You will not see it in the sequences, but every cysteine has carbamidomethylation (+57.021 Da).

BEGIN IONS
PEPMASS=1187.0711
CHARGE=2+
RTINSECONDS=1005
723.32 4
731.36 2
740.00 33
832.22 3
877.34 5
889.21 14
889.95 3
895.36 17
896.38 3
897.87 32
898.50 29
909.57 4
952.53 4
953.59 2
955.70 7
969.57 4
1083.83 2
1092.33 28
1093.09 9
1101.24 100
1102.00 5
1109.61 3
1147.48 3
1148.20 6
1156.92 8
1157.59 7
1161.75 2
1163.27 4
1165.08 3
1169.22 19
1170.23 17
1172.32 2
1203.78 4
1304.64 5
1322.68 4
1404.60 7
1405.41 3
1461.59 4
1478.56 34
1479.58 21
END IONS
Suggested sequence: GDYKDNSDFGAPHPQVQSVRR (90%)
PTMs: none
Monoisotopic mass: 2372.1258 Da
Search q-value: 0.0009
Species: Rattus norvegicus
Residues whose order the peaks leave open: G1-D2, Y3-K4, N6-D8, F9-A11, P12-H13, P14-R21
Ions assigned: 1101.24 (y19++); 1478.56 (y13); 740.00 (y13++); 897.87 (y16++); 1092.33 (y19-H2O++); 1479.58 (y13 isotope); 895.36 (b8); 889.21 (y16-H2O++); 1404.60 (b13); 955.70 (y17++); 877.34 (b8-H2O); 952.53 (y8-NH3); 1203.78 (y10); 969.57 (y8); 896.38 (b8 isotope); 1405.41 (b13 isotope); 953.59 (y8-NH3 isotope)

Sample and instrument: Sample: Rattus norvegicus. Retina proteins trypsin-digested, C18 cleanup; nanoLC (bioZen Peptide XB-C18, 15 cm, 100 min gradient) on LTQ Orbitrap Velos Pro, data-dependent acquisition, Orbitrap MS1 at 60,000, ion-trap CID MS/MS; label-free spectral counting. Conditions of this sample: strain: Brown Norway; material: retina. Peptides were generated by digestion with trypsin. Instrument = LTQ Orbitrap Velos. Fragment tolerance: 0.5 m/z.